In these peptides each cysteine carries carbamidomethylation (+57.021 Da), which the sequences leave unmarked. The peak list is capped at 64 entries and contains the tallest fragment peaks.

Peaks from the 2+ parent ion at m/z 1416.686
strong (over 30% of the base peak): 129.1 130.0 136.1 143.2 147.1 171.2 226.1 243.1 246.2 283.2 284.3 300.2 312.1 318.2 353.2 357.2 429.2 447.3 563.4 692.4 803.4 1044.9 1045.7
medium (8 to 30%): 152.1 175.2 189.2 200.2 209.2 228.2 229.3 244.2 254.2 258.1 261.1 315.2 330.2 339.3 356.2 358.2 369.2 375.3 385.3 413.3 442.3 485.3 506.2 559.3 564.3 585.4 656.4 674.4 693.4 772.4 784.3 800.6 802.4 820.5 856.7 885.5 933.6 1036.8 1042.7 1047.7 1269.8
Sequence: AVIESEN(deam)SAERDQLLENLQEGMEVK [0.75]; else AVIESENSAERDQ(deam)LLENLQEGMEVK [0.10]; else AVIESENSAERDQLLENLQEGMEVK via the M+1 peak [0.05]
From protein: Small ribosomal subunit protein bS1 (rpsA, P0AG69)
Species: Escherichia coli
Neutral mass: 2831.357 Da
Annotation (top candidate): y1 at 147.1 | y2 at 246.2 | y3 at 375.3 | y4 at 506.2 | y5 at 563.4 | y6 at 692.4 | y7 at 820.5 | y8 at 933.6 | y9 at 1047.7 | y18 2+ at 1044.9 | b2 at 171.2 | b3 at 284.3 | b4 at 413.3 | b14 2+ at 772.4 | y1-H2O at 129.1 | y2-H2O at 228.2 | y3-H2O at 357.2 | y6-H2O at 674.4 | y7-H2O at 802.4 | b9-NH3 at 885.5 | a2 at 143.2 | a4 at 385.3 | a8 or y7-NH3 at 803.4 | y5 13C at 564.3 | y6 13C at 693.4

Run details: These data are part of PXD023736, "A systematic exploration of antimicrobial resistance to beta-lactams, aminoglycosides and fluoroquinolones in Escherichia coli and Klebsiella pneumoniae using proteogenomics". The sample was sourced from Escherichia coli. Clinical Escherichia coli and Klebsiella pneumoniae isolates were profiled by whole genome sequencing, broth microdilution susceptibility testing and shotgun proteomics to see which antimicrobial resistance proteins can be detected by LC-MS/MS and explain resistance to beta-lactams, aminoglycosides and fluoroquinolones. Protein abundances, including porins, were compared between resistant and susceptible isolates. Overnight Mueller-Hinton II broth cultures pelleted; lysis in deoxycholate buffer with heat and sonication, reduction, alkylation, acetone precipitation, trypsin digestion; nano-LC C18 90-min gradient, Orbitrap Fusion Lumos DDA, HCD with ion trap MS/MS. Sample details: material: cell pellet; medium: Mueller-Hinton II broth; time: overnight culture. Peptides were generated by digestion with trypsin. Spectra were recorded on Orbitrap Fusion Lumos using HCD fragmentation. The fragment scans are low resolution (about ±0.5 m/z).